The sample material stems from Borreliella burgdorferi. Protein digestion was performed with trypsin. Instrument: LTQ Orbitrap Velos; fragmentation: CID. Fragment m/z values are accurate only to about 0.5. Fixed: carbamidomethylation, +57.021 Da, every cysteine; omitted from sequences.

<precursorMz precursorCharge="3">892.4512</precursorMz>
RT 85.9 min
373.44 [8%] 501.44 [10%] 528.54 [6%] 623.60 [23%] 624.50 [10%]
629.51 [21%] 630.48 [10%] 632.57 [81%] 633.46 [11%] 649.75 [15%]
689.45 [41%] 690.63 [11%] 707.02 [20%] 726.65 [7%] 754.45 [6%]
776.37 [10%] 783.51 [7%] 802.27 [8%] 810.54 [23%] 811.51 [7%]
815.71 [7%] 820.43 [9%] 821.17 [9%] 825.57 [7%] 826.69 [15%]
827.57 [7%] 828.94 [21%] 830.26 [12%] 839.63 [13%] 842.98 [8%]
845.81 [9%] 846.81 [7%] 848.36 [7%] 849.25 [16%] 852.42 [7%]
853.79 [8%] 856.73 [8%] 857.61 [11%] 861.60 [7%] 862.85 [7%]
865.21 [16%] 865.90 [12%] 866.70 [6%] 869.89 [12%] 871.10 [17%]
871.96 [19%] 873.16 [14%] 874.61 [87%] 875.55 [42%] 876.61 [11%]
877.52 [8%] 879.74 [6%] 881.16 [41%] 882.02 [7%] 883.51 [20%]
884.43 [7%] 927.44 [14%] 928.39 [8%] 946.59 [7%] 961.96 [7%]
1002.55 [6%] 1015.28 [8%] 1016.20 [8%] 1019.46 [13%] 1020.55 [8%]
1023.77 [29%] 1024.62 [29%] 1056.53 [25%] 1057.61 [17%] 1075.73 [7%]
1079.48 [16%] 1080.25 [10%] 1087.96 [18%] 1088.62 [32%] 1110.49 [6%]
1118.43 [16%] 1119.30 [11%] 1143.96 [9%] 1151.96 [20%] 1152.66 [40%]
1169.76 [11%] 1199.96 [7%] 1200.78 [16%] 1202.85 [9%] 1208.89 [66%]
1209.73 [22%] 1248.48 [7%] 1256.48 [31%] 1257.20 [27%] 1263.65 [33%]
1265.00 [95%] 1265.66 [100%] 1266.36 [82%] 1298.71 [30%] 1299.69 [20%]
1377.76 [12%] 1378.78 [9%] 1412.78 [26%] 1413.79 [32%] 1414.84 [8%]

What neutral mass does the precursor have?
It is 2674.332 Da, since (m/z − 1.00728) × 3 gives that value.

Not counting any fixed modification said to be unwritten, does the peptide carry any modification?
Yes. To be listed: oxidation on M18.

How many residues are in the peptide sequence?
The peptide is 24 residues long.

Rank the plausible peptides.
1) DGVSVAREIELENPFENM[Oxidation]GAQLLK 0.99

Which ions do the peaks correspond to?
1265.00: b23++, 632.57: y11++, 1208.89: b22++, 689.45: y12++, 1263.65: y11, 1298.71: b12, 1412.78: b13, 1056.53: b10, 810.54: y14++, 629.51: y6, 828.94: b15++, 707.02: b13++, 1299.69: b12 iso1, 1087.96: b20++, 1057.61: b10 iso1, 927.44: b9, 1019.46: y9, 1377.76: y12, 1169.76: b11, 501.44: y4, 630.48: y6 iso1, 776.37: y7, 1378.78: y12 iso1, 1202.85: y21++, 928.39: b9 iso1, 1020.55: y9 iso1, 373.44: y3, 1002.55: y9-NH3